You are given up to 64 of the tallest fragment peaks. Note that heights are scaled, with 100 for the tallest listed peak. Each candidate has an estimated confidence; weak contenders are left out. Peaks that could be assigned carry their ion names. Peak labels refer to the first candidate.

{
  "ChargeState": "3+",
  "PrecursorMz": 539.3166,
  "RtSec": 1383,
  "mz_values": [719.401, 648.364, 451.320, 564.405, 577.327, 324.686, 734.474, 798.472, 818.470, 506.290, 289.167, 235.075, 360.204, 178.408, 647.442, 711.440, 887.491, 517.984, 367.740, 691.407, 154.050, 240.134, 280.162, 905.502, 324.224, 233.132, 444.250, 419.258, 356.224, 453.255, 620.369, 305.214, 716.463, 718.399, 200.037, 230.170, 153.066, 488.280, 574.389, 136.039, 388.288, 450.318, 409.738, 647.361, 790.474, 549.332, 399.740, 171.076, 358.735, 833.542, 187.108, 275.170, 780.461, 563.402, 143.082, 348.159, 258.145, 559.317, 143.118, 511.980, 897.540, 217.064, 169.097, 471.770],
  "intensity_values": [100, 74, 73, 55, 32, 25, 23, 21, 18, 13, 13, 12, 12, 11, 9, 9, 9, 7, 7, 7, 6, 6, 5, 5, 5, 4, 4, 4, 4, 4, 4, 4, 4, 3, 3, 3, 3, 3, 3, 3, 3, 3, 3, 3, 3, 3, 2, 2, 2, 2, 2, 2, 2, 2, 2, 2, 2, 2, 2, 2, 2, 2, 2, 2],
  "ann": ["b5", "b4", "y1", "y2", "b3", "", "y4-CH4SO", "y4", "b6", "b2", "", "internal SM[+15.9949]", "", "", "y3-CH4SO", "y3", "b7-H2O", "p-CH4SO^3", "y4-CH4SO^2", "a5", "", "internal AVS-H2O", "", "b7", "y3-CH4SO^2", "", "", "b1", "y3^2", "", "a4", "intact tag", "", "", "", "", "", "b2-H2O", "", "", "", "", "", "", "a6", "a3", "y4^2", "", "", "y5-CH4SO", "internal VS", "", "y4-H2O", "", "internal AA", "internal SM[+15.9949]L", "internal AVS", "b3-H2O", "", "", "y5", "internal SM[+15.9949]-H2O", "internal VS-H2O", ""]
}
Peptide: [+304.2071]-NSAAAVSM[+15.9949]LK[+304.2071] [0.99]
Modifications: a TMTpro tag on the N-terminus, oxidation on M8 and a TMTpro tag on K10
Chemical formula: C57[13C]14H124N14[15N]4O21S
Monoisotopic mass: 1614.9260 Da
Precursor mass error: +1.2 ppm
Bond coverage: 9 of 9
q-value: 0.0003
Source protein: Proteasome subunit alpha type-4 (PSMA4, P25789)
Position in protein: 167-176
Organism: Homo sapiens
Neutral mass: 1614.928 Da

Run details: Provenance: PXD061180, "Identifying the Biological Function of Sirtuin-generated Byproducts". Source organism: Homo sapiens. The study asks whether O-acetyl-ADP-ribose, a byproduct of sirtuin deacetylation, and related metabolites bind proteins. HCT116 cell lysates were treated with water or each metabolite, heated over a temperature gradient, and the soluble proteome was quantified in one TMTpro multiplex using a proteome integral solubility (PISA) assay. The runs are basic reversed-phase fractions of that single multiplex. The sample was digested using trypsin. Mass spectrometer Orbitrap Fusion Lumos, fragmentation HCD.